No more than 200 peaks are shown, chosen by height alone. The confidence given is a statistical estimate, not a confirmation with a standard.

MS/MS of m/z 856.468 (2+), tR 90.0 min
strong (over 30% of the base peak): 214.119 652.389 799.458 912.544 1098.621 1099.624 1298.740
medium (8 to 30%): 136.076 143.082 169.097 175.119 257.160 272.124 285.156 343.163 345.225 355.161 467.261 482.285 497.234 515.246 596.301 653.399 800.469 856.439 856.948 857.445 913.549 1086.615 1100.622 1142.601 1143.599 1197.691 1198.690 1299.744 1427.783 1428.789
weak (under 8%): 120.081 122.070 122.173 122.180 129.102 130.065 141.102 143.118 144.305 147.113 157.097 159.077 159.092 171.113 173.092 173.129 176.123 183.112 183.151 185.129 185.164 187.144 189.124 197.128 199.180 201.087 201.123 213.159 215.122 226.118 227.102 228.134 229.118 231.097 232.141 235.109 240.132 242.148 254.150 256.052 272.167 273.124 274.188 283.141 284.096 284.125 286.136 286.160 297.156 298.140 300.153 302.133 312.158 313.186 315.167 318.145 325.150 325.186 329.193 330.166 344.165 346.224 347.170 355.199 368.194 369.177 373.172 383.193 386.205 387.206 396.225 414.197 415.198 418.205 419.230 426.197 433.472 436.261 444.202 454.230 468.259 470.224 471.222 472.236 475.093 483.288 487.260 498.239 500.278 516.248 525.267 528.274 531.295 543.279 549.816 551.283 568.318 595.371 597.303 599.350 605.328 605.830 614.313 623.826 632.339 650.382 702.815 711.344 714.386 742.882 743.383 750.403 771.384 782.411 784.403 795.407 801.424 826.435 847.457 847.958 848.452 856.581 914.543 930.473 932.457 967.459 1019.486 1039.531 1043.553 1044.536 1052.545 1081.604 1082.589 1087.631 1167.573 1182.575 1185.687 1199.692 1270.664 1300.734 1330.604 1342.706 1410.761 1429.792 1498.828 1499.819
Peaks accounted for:
| m/z | ion |
|---|---|
| 175.119 | y1 +R |
| 274.188 | y2 +V |
| 345.225 | y3 +A |
| 482.285 | y4 +H |
| 595.371 | y5 +L |
| 652.389 | y6 +G |
| 799.458 | y7 +F |
| 912.544 | y8 +L |
| 1098.621 | y9 +W |
| 549.816 | y9 2+ |
| 1197.691 | y10 +V |
| 599.350 | y10 2+ |
| 1298.740 | y11 +T |
| 1427.783 | y12 +E |
| 1498.828 | y13 +A |
| 143.082 | b2 +AA |
| 214.119 | b3 +A |
| 285.156 | b4 +A |
| 414.197 | b5 +E |
| 515.246 | b6 +T |
| 614.313 | b7 +V |
| 257.160 | y2-NH3 |
| 1081.604 | y9-NH3 |
| 1410.761 | y12-NH3 |
| 497.234 | b6-H2O |
| 596.301 | b7-H2O |
| 386.205 | a5 |
| 847.457 | p-H2O 2+ |
| 143.118 | int GL-CO |
| 171.113 | int GL |
| 173.092 | int AE-CO |
| 173.129 | int TV-CO |
| 183.112 | int TV-H2O |
| 201.087 | int AE |
| 201.123 | int TV |
| 231.097 | int ET |
| 272.124 | int AAE |
| 284.125 | int AET-H2O |
| 302.133 | int AET |
| 312.158 | int ETV-H2O |
| 330.166 | int ETV |
| 343.163 | int AAAE |
| 373.172 | int AAET |
| 387.206 | int TVW |
| 516.248 | int ETVW |
| 120.081 | F immonium |
| 159.092 | W immonium |
| 176.123 | y1 13C |
| 215.122 | b3 13C |
| 286.160 | b4 13C |
| 344.165 | int AAAE 13C |
| 415.198 | b5 13C |
| 483.288 | y4 13C |
| 498.239 | b6-H2O 13C |
| 597.303 | b7-H2O 13C |
| 847.958 | p-H2O 2+ 13C |
| 913.549 | y8 13C |
| 1099.624 | y9 13C |
| 1100.622 | y9 13C2 |
| 1198.690 | y10 13C |
| 1199.692 | y10 13C2 |
| 1299.744 | y11 13C |
| 1428.789 | y12 13C |
| 1429.792 | y12 13C2 |
Match: AAAAETVWLFGLHAVR
Assignment confidence: secure, 99%
Mods: none | Molecular formula: C80H122N22O20 | Theoretical neutral mass: 1710.9206 Da | Explained intensity: 66% | Backbone bonds with an ion: 14 of 15 | Organism: Paracoccus denitrificans | Precursor neutral mass: 1710.921 Da

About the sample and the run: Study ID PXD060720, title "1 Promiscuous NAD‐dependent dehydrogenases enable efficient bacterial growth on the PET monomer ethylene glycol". Biological source: Paracoccus denitrificans SD1. The sample: material: cells. Protease for the digest: trypsin. Mass spectrometer: Orbitrap Exploris 480. Fragmentation method: HCD.